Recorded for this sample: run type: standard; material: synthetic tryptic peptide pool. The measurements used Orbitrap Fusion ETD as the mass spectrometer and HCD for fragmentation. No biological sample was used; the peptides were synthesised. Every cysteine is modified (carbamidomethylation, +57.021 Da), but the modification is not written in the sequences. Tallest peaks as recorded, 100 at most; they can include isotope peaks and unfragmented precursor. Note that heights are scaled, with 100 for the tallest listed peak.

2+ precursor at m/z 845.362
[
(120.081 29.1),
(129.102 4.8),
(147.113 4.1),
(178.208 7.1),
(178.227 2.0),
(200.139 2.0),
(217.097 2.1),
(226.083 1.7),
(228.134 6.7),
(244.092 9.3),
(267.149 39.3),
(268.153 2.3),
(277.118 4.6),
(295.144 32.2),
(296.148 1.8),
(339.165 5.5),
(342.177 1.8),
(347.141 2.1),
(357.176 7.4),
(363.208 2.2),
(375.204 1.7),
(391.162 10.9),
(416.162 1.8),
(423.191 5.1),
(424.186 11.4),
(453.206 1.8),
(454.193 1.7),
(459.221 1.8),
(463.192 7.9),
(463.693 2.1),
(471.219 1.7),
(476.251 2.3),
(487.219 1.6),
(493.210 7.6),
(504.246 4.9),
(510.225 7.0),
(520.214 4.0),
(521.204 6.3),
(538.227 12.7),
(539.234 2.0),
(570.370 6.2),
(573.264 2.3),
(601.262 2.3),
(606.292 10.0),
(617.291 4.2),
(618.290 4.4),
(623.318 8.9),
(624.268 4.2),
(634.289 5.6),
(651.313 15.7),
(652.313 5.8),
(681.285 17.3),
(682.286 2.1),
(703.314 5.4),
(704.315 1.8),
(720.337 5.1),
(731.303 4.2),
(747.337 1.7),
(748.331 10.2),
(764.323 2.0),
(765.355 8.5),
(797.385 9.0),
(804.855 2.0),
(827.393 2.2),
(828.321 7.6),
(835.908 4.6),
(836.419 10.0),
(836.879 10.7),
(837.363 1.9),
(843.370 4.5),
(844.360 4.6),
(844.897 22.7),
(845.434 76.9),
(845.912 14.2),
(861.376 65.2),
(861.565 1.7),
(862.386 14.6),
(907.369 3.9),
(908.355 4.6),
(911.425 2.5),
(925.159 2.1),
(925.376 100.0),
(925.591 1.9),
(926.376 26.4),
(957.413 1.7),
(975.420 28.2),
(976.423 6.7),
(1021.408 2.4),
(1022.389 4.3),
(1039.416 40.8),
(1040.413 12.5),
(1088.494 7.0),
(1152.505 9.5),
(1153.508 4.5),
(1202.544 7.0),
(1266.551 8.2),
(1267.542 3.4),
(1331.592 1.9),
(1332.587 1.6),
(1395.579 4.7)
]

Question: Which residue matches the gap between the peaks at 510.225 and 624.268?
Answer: For a gap of 114.043, the match is asparagine (N), with residue mass 114.043.

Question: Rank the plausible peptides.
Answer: FFENLNPM(+15.99)GNSM(+15.99)EK
Estimated confidence: 90%

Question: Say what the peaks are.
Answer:
- imm(F), 120.081
- y1-H2O, 129.102
- y1, 147.113
- internal NL-CO, 200.139
- internal EN-H2O, 226.083
- internal NL, 228.134
- internal EN, 244.092
- a2, 267.149
- a2 isotope, 268.153
- internal FE, 277.118
- b2, 295.144
- b2 isotope, 296.148
- internal ENL-H2O, 339.165
- internal NLN, 342.177
- internal ENL, 357.176
- internal FEN, 391.162
- internal NPM(+15.99)G, 416.162
- y3, 423.191
- b3, 424.186
- y8-H2O++, 454.193
- y8++, 463.192
- y8++ isotope, 463.693
- internal ENLN, 471.219
- internal FENL, 504.246
- y4, 510.225
- y9++, 520.214
- b4-NH3, 521.204
- b4, 538.227
- b4 isotope, 539.234
- y6-CH4SO, 617.291
- a5, 623.318
- y5, 624.268
- b5-NH3, 634.289
- b5, 651.313
- b5 isotope, 652.313
- y6, 681.285
- y6 isotope, 682.286
- b6-H2O, 747.337
- b6-NH3, 748.331
- y7-CH4SO, 764.323
- b6, 765.355
- y7, 828.321
- y8-CH4SO, 861.376
- y8-CH4SO isotope, 862.386
- y8-H2O, 907.369
- y8-NH3, 908.355
- y8, 925.376
- y8 isotope, 926.376
- y9-CH4SO, 975.420
- y9-CH4SO isotope, 976.423
- y9-H2O, 1021.408
- y9-NH3, 1022.389
- y9, 1039.416
- y9 isotope, 1040.413
- y10-CH4SO, 1088.494
- y10, 1152.505
- y10 isotope, 1153.508
- y11-CH4SO, 1202.544
- y11, 1266.551
- y11 isotope, 1267.542
- y12-CH4SO, 1331.592
- y12-CH4SO isotope, 1332.587
- y12, 1395.579

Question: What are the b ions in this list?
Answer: b2, b3, b4, b5 and b6.

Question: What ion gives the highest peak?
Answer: That peak, m/z 925.376, is y8: the last 8 residues (PMGNSMEK), charge 1+.

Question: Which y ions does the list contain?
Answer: y1, y3, y4, y5, y6, y7, y8, y9, y10, y11 and y12.